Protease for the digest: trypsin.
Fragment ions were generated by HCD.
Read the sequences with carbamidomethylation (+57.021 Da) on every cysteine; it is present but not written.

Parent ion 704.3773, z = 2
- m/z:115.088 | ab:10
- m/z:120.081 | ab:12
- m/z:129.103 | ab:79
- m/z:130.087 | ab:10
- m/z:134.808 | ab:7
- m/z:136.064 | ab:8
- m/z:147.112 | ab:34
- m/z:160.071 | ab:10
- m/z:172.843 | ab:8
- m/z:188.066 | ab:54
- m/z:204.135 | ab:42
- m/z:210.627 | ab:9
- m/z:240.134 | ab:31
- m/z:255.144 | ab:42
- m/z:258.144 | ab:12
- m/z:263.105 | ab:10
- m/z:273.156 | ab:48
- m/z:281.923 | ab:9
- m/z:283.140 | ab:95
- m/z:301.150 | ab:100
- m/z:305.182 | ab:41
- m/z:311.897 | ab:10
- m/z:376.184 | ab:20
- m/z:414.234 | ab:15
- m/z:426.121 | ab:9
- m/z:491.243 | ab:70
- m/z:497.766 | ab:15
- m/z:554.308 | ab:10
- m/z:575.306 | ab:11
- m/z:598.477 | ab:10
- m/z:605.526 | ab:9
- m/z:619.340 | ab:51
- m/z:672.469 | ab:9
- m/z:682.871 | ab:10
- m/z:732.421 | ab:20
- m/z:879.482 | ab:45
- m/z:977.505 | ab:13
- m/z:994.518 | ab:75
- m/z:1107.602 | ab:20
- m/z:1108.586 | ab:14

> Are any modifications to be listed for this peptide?
Yes. To be listed: carbamylation on the N-terminus.

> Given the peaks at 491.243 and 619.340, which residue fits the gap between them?
Gap 128.097: lysine (K), residue mass 128.095.

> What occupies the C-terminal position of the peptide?
Lysine, i.e. K.

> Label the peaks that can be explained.
120.081 = immonium F; 129.103 = y1-H2O; 130.087 = y1-NH3; 147.112 = y1; 160.071 = a2; 188.066 = b2; 204.135 = y2; 273.156 = a3; 283.140 = b3-H2O; 301.150 = b3; 305.182 = y3; 376.184 = int LDF; 414.234 = b4; 491.243 = y5; 497.766 = y9²⁺; 554.308 = y10²⁺; 619.340 = y6; 732.421 = y7; 994.518 = y9; 1107.602 = y10

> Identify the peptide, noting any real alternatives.
(carb)-GSLLDFLKGETGK
Probability correct: 99%

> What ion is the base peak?
The peak at m/z 301.150 comes from b3, that is, the first 3 residues (GSL), charge 1+.

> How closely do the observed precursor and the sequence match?
Error in ppm: -0.4 (calculated m/z 704.3775).

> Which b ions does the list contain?
b2, b3 and b4.